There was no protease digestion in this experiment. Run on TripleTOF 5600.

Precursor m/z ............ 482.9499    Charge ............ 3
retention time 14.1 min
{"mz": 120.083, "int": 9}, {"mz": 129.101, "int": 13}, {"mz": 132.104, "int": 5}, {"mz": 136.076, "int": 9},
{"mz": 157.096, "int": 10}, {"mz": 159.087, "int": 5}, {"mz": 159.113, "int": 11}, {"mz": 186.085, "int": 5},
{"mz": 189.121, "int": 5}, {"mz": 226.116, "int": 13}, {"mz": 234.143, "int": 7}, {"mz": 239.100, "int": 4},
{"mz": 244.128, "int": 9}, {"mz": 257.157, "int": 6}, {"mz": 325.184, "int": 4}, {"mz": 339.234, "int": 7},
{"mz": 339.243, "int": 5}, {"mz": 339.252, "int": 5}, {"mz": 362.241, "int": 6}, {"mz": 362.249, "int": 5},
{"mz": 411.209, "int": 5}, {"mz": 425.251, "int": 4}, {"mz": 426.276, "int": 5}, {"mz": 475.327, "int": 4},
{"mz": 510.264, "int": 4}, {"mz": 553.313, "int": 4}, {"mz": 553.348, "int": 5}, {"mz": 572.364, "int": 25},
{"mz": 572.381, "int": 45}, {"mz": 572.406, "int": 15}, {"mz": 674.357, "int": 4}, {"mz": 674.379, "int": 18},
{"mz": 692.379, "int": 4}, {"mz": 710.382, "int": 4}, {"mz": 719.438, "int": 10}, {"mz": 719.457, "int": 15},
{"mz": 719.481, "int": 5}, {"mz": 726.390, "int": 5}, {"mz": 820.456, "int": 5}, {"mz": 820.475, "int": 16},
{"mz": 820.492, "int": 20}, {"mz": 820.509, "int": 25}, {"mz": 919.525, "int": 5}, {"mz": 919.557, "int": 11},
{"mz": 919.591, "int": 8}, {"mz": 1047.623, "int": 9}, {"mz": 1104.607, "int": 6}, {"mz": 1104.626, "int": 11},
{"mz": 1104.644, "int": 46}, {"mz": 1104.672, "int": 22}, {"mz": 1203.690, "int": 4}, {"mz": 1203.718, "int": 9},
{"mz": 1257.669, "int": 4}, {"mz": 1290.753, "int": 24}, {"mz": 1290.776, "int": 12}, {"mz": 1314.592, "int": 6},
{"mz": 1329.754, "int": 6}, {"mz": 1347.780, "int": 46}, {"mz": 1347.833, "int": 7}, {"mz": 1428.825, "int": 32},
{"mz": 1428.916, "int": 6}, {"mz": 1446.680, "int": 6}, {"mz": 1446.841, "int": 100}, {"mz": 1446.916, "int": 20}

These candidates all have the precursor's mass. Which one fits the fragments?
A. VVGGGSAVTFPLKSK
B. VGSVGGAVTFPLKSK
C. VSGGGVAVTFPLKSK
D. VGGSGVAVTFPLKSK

VGSVGGAVTFPLKSK, listed as B. The matched b and y ions number 9 for A, 15 for B, 11 for C and 11 for D.

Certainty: 99%
Identified fragments: 120.08 F immonium; 129.10 a2; 157.10 b2; 226.12 b3-H2O; 234.14 y2; 244.13 b3; 325.18 b4-H2O; 362.24 y3; 475.33 y4; 510.26 b7-H2O; 572.38 y5; 674.38 y14(2+); 710.38 b9-H2O; 719.44 y6; 820.49 y7; 919.56 y8; 1047.62 y10; 1104.64 y11; 1203.72 y12; 1290.75 y13; 1329.75 y14-H2O; 1347.78 y14; 1446.84 prec